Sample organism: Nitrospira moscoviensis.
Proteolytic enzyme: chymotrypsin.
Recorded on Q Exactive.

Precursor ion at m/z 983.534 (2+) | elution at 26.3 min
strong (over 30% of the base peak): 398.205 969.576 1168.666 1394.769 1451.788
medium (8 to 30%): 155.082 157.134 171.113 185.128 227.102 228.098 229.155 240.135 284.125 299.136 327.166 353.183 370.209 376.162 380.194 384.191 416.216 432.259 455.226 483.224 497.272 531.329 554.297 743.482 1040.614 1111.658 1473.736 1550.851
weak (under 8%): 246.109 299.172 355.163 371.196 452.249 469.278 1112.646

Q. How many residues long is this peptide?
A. 21 amino acid residues.

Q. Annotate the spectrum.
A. GP internal = 155.082; b2 = 171.113; PE internal = 227.102; SGT-18 internal = 228.098; b3-18 = 240.135; SGT internal = 246.109; GPE internal = 284.125; PEGA internal = 355.163; b5-18 = 398.205; b5 = 416.216; y4 = 432.259; b6-18 = 497.272; y5 = 531.329; b7-18 = 554.297; y7 = 743.482; y9 = 969.576; y10 = 1040.614; y11 = 1111.658; y12 = 1168.666; y14 = 1394.769; y15 = 1451.788; y16 = 1550.851

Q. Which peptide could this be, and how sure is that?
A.
1. VASGTVGPEGAAPELVVRGTV | high, 99%

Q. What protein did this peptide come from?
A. Lipoprotein LPP20-like domain-containing protein (NITMOv2_3175, A0A0K2GFE9), residues 256 to 276.

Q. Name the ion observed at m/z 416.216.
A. mz=416.216; ion=b5; description=the first 5 residues (VASGT), charge 1+

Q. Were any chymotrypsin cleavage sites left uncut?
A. Missed cleavages: 1; C-terminal to L15.